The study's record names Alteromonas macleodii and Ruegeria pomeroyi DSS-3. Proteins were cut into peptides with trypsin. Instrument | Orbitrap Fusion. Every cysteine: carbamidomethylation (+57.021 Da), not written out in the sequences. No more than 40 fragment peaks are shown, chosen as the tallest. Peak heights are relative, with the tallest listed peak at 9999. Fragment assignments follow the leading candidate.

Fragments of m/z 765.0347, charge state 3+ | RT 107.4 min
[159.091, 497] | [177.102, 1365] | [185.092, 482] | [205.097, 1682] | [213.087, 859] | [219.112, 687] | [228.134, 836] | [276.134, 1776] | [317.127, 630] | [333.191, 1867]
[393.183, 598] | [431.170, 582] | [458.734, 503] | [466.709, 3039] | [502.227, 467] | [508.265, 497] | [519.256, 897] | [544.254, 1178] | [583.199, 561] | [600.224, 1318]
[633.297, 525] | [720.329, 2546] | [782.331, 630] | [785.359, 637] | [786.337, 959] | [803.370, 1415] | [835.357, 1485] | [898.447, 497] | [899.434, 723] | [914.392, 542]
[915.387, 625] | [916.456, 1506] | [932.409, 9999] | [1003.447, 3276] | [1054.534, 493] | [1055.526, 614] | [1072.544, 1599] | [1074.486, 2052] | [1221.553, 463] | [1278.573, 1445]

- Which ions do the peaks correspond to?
  159.091 [immonium W]; 177.102 [internal-GF-CO]; 185.092 [internal-PD-CO]; 205.097 [internal-GF]; 213.087 [internal-PD]; 219.112 [internal-FA]; 228.134 [b2]; 276.134 [internal-GFA]; 317.127 [internal-CGV]; 333.191 [y2]; 431.170 [internal-NCGV]; 466.709 [y8^2]; 502.227 [y9^2]; 519.256 [y4]; 544.254 [b5]; 600.224 [internal-PDSNGE]; 633.297 [y5]; 720.329 [y6]; 785.359 [b8-H2O]; 786.337 [b8-NH3]; 803.370 [b8]; 835.357 [y7]; 898.447 [b9-H2O]; 899.434 [b9-NH3]; 914.392 [y8-H2O]; 915.387 [y8-NH3]; 916.456 [b9]; 932.409 [y8]; 1003.447 [y9]; 1054.534 [b11-H2O]; 1055.526 [b11-NH3]; 1072.544 [b11]; 1074.486 [y10]; 1221.553 [y11]; 1278.573 [y12]

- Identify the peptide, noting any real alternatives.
  LNCGVTTGLVGFAAPDSNGEWK (prob. 0.99)

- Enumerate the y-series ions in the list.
  y2, y4, y5, y6, y7, y8, y9, y10, y11 and y12.

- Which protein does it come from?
  Glutamate/glutamine/aspartate/asparagine ABC transporter, periplasmic substrate-binding protein (SPO0519, Q5LW24, Ruegeria pomeroyi), residues 76 to 97.